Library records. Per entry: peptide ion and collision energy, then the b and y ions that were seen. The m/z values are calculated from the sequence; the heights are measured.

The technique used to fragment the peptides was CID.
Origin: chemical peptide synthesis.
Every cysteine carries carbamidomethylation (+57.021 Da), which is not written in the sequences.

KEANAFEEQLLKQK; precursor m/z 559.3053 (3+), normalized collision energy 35
222.116;4.00% [b4++],
257.635;11.00% [b5++],
258.145;45.00% [b2+],
258.679;13.00% [y4++],
275.171;18.99% [y2+],
315.221;24.00% [y5++],
329.182;4.00% [b3+],
331.169;6.00% [b6++],
379.250;21.00% [y6++],
395.690;10.00% [b7++],
403.266;39.99% [y3+],
443.225;16.00% [b4+],
443.771;64.99% [y7++],
460.211;15.00% [b8++],
508.293;18.99% [y8++],
514.262;34.01% [b5+],
516.350;100.00% [y4+],
524.241;39.99% [b9++],
580.783;14.00% [b10++],
581.827;28.00% [y9++],
617.346;64.01% [y10++],
629.434;58.98% [y5+],
637.325;13.00% [b11++],
661.330;43.99% [b6+],
674.367;8.00% [y11++],
701.372;14.00% [b12++],
709.886;12.00% [y12++],
757.493;39.99% [y6+],
765.402;60.01% [b13++],
774.407;70.02% [y13++],
790.373;43.99% [b7+],
886.536;14.00% [y7+],
919.416;22.00% [b8+],
1015.578;4.00% [y8+],
1047.474;14.00% [b9+],
1160.558;10.00% [b10+],
1273.642;8.00% [b11+],
1401.737;1.00% [b12+]

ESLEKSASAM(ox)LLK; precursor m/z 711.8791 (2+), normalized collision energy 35
373.281;4.76% [y3+],
459.209;14.28% [b4+],
482.778;9.52% [y9++],
520.316;9.52% [y4+],
547.300;14.28% [y10++],
582.284;9.52% [b11++],
587.304;9.52% [b5+],
591.353;9.52% [y5+],
603.842;28.56% [y11++],
638.826;14.28% [b12++],
647.358;28.56% [y12++],
674.336;14.28% [b6+],
678.385;23.80% [y6+],
745.373;9.52% [b7+],
749.423;28.56% [y7+],
836.455;100.00% [y8+],
964.550;52.39% [y9+],
1050.477;4.76% [b10+],
1093.592;14.28% [y10+],
1163.561;14.28% [b11+],
1276.645;19.04% [b12+]

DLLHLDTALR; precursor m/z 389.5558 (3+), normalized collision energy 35
175.119;2.00% [y1+],
229.118;21.00% [b2+],
230.648;4.00% [y4++],
288.203;6.00% [y2+],
354.190;4.00% [b6++],
359.240;4.00% [y3+],
404.714;3.00% [b7++],
413.233;6.00% [y7++],
440.232;2.00% [b8++],
460.288;22.00% [y4+],
469.775;100.00% [y8++],
479.261;2.00% [b4+],
688.399;2.00% [y6+]

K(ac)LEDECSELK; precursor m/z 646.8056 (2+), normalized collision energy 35
260.197;5.00% [y2+],
284.197;22.00% [b2+],
389.239;3.00% [y3+],
413.239;17.00% [b3+],
476.271;8.00% [y4+],
528.266;8.00% [b4+],
636.302;12.00% [y5+],
657.309;1.00% [b5+],
765.345;13.00% [y6+],
817.340;3.00% [b6+],
880.372;36.01% [y7+],
904.372;3.00% [b7+],
1009.414;100.00% [y8+],
1033.414;6.00% [b8+],
1122.498;8.00% [y9+],
1146.498;8.00% [b9+]

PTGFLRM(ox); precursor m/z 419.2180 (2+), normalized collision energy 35
166.053;10.00% [y1+],
199.108;28.00% [b2+],
256.129;3.00% [b3+],
322.154;7.00% [y2+],
336.695;7.00% [b6++],
370.692;3.00% [y6++],
403.198;5.00% [b4+],
435.238;12.00% [y3+],
516.282;3.00% [b5+],
582.307;7.00% [y4+],
639.328;100.00% [y5+],
672.383;12.00% [b6+],
740.376;35.01% [y6+]

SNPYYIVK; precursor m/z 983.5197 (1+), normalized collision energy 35
299.135;2.00% [b3+],
359.265;12.00% [y3+],
462.198;11.00% [b4+],
522.329;22.00% [y4+],
625.262;41.99% [b5+],
685.392;4.00% [y5+],
738.346;52.98% [b6+],
782.445;100.00% [y6+],
837.414;29.00% [b7+],
896.488;1.00% [y7+]

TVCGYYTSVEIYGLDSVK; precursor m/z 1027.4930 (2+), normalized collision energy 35
333.213;9.00% [y3+],
361.154;2.00% [b3+],
418.175;2.00% [b4+],
448.240;17.00% [y4+],
512.271;4.00% [y9++],
561.324;4.00% [y5+],
561.806;4.00% [y10++],
581.239;10.00% [b5+],
605.322;3.00% [y11++],
618.346;47.00% [y6+],
737.377;2.00% [y13++],
744.302;11.00% [b6+],
781.409;60.01% [y7+],
818.909;5.00% [y14++],
845.350;8.00% [b7+],
847.420;4.00% [y15++],
894.493;27.00% [y8+],
927.435;100.00% [y16++],
932.382;11.00% [b8+],
976.969;15.00% [y17++],
1031.450;2.00% [b9+],
1122.604;23.00% [y10+],
1160.493;14.00% [b10+],
1209.636;50.98% [y11+],
1273.577;12.00% [b11+],
1310.684;58.98% [y12+],
1436.640;10.00% [b12+],
1473.747;48.00% [y13+],
1493.662;3.00% [b13+],
1606.746;4.00% [b14+],
1636.810;3.00% [y14+],
1693.832;14.00% [y15+],
1721.773;3.00% [b15+],
1853.863;3.00% [y16+],
1907.873;4.00% [b17+]

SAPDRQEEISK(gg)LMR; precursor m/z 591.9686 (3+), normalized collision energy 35
306.159;6.90% [y2+],
374.710;6.90% [y5++],
419.243;6.90% [y3+],
431.252;6.90% [y6++],
457.204;3.45% [b8++],
495.774;1.72% [y7++],
513.746;3.45% [b9++],
527.257;1.72% [b5+],
557.262;1.72% [b10++],
661.381;6.90% [y4+],
678.331;3.45% [b11++],
702.375;6.90% [y10++],
734.873;5.17% [b12++],
748.413;17.23% [y5+],
759.888;3.45% [y11++],
800.393;6.90% [b13++],
808.415;100.00% [y12++],
861.497;3.45% [y6+],
913.401;6.90% [b8+],
1026.485;5.17% [b9+]

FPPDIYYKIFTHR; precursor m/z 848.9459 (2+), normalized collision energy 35
245.128;2.00% [b2+],
312.178;3.00% [y2+],
342.181;2.00% [b3+],
413.226;8.00% [y3+],
457.208;5.00% [b4+],
560.294;21.00% [y4+],
564.303;1.00% [y8++],
569.303;2.00% [b9++],
570.292;13.00% [b5+],
620.846;14.00% [y9++],
642.837;2.00% [b10++],
673.378;24.00% [y5+],
678.359;5.00% [y10++],
693.361;2.00% [b11++],
726.885;50.00% [y11++],
733.356;12.00% [b6+],
761.890;6.00% [b12++],
775.412;100.00% [y12++],
801.473;28.00% [y6+],
896.419;8.00% [b7+],
964.536;20.00% [y7+],
1024.514;7.00% [b8+],
1127.600;29.00% [y8+],
1137.598;11.00% [b9+],
1240.684;14.00% [y9+],
1284.666;5.00% [b10+],
1355.711;6.00% [y10+],
1385.714;2.00% [b11+],
1452.763;40.99% [y11+],
1522.773;5.00% [b12+]